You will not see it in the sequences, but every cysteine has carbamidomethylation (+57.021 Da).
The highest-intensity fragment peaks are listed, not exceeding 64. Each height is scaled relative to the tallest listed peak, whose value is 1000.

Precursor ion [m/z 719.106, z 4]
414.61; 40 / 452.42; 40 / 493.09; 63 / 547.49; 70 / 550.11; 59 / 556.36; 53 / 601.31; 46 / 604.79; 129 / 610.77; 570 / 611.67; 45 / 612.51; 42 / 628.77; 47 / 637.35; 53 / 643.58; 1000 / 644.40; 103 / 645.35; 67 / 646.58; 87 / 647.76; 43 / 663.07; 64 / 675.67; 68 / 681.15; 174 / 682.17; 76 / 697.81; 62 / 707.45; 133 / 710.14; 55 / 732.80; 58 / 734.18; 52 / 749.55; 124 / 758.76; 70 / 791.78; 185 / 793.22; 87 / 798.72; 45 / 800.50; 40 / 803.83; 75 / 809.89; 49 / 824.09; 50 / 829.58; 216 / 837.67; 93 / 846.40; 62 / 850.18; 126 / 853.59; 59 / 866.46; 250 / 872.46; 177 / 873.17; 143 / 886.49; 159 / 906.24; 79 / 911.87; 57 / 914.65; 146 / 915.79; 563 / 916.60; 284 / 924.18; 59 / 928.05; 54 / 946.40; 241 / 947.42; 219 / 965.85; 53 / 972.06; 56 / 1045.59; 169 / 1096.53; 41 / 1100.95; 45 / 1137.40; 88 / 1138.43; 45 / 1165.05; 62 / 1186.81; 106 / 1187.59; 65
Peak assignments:
547.49  y5
681.15  y12++
749.55  y13++
866.46  y15++
610.77  y16+++
643.58  y17+++
1137.40  y20++
1186.81  y21++
791.78  y21+++
872.46  y23+++
915.79  y24+++
601.31  b5
946.40  b8
1045.59  b9
793.22  b14++
914.65  y8-H2O or y16++
Proposed sequence: KMEIVDDDVPSFHAHGYQEKVSSVR 99%
Calculated monoisotopic mass: 2872.3814 Da; Protein: Beta-crystallin B2 (Crybb2, P62697); Order taken from the database: E3-I4, S11-F12, H15-K20, V21-R25

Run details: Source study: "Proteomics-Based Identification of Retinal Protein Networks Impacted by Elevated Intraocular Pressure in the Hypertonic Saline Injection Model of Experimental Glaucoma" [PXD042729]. The sample was sourced from Rattus norvegicus. Conditions of this sample: strain: Brown Norway; material: retina. Proteolysis: trypsin. The data come from LTQ Orbitrap Velos. Fragment tolerance: 0.5 m/z.